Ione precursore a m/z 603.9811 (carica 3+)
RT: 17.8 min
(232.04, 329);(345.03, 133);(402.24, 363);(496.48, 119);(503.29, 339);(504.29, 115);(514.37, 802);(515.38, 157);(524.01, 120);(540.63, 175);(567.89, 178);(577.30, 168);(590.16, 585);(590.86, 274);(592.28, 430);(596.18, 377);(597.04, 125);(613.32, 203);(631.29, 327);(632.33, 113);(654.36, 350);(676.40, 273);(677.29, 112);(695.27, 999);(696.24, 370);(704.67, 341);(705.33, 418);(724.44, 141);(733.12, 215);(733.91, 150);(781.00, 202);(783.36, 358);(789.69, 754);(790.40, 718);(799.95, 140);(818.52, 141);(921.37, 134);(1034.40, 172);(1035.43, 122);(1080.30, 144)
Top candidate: HNVLLVC(+57.02)DEVQTGLGR (almost certain)
Mods: carbamidomethylation on C7 | Chemical formula: C76H128N24O25S | Share of listed intensity explained: 45% | Backbone bonds with an ion: 8 of 15 | Measured neutral mass: 1808.921 Da
Peak assignments: 232.04 -> y2 | 402.24 -> y4 | 503.29 -> y5 | 631.29 -> y6 | 567.89 -> y10++ | 577.30 -> b5 | 676.40 -> b6 | 540.63 -> b9++ | 590.16 -> b10++ | 654.36 -> b11++ | 705.33 -> b12++ | 789.69 -> b14++ | 818.52 -> b15++ | 613.32 -> y6-H2O | 724.44 -> b13-H2O++ | 781.00 -> b14-H2O++ | 504.29 -> y5 13C | 632.33 -> y6 13C | 677.29 -> b6 13C

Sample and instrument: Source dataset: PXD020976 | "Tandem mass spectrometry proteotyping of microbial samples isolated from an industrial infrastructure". Cell pellets lysed in LDS buffer with bead-beating, short SDS-PAGE migration, in-gel trypsin digestion, nanoLC C18 gradient, LTQ-Orbitrap XL MS/MS. Protease used: trypsin. MS2 resolution: low (0.5 m/z tolerance).